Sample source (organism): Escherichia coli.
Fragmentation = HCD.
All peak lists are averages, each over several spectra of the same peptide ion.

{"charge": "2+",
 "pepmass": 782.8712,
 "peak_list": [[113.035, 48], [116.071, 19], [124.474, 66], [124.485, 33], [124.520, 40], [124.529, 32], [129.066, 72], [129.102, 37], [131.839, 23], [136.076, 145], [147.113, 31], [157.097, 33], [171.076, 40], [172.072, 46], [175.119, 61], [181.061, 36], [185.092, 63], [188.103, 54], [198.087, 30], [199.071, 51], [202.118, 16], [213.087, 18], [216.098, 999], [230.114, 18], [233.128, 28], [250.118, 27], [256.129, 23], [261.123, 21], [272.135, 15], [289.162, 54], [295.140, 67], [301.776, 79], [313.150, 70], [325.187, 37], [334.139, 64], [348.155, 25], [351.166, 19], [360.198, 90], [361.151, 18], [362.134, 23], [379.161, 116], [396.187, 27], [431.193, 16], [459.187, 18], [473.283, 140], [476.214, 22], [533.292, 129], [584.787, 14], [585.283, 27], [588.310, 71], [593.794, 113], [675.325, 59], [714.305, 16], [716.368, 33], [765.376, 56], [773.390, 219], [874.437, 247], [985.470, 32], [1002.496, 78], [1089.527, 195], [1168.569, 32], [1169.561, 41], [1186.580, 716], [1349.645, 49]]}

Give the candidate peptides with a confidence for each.
TNYPSQTGQDLANR
Estimated probability: 99%

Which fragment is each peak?
136.076  immonium Y
157.097  int. PS-CO
175.119  y(1)
185.092  int. PS
188.103  a(2)
198.087  b(2)-H2O
199.071  b(2)-NH3
202.118  int. QT-CO
216.098  b(2)
230.114  int. QT
233.128  int. YP-CO
261.123  int. YP
272.135  y(2)-NH3
289.162  y(2)
295.140  int. PSQ-H2O
313.150  int. PSQ
348.155  int. YPS
351.166  a(3)
360.198  y(3)
361.151  b(3)-H2O
362.134  b(3)-NH3
379.161  b(3)
459.187  b(4)-NH3
473.283  y(4)
476.214  b(4)
584.787  y(11)-H2O^2
585.283  y(11)-NH3^2
588.310  y(5)
593.794  y(11)^2
675.325  y(12)^2
716.368  y(6)
773.390  y(7)
874.437  y(8)
985.470  y(9)-NH3
1002.496  y(9)
1089.527  y(10)
1168.569  y(11)-H2O
1169.561  y(11)-NH3
1186.580  y(11)
1349.645  y(12)